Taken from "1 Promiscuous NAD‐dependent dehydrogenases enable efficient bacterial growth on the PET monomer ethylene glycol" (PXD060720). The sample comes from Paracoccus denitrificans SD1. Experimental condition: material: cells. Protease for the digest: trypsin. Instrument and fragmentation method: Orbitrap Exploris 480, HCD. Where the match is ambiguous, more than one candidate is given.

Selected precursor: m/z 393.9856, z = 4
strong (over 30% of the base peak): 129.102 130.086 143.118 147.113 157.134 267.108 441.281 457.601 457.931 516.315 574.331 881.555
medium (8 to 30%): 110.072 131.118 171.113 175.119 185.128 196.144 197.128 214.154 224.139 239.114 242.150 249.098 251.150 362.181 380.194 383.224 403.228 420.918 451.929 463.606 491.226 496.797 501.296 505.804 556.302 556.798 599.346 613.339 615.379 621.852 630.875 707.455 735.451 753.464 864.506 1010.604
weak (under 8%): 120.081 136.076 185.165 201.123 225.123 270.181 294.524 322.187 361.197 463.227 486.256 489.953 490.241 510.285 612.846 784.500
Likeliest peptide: ALQLHEPSLRPALK
Probability correct: 0.99
Chemical formula: C71H121N21O19; Mass error: -0.9 ppm; Matched intensity: 59%; Species: Paracoccus denitrificans; Measured neutral mass: 1571.913 Da
Peak identities: 157.13 -> a2; 881.56 -> y8; 441.28 -> y8^2+; 129.10 -> y1-18; 130.09 -> y1-17; 267.11 -> internal HE; 574.33 -> y10^2+; 147.11 -> y1; 242.15 -> internal LQ; 110.07 -> H immonium; 501.30 -> y13^3+; 383.22 -> y10^3+; 362.18 -> internal LHE-18; 251.15 -> internal LH; 185.13 -> b2; 621.85 -> b11^2+; 496.80 -> y9-18^2+; 613.34 -> b11-17^2+; 420.92 -> y11^3+; 214.15 -> internal LQ-28; 630.88 -> y11^2+; 380.19 -> internal LHE; 239.11 -> internal HE-28; 505.80 -> y9^2+; 1010.60 -> y9; 249.10 -> internal HE-18; 463.61 -> y12^3+; 612.85 -> b11-18^2+; 784.50 -> y7; 294.52 -> y8^3+; 201.12 -> internal SL
Probably co-isolated: GLVLIDR (2+, m/z 393.25): 171.11 -> b2; 175.12 -> y1; 270.18 -> b3; 403.23 -> y3; 516.32 -> y4; 615.38 -> y5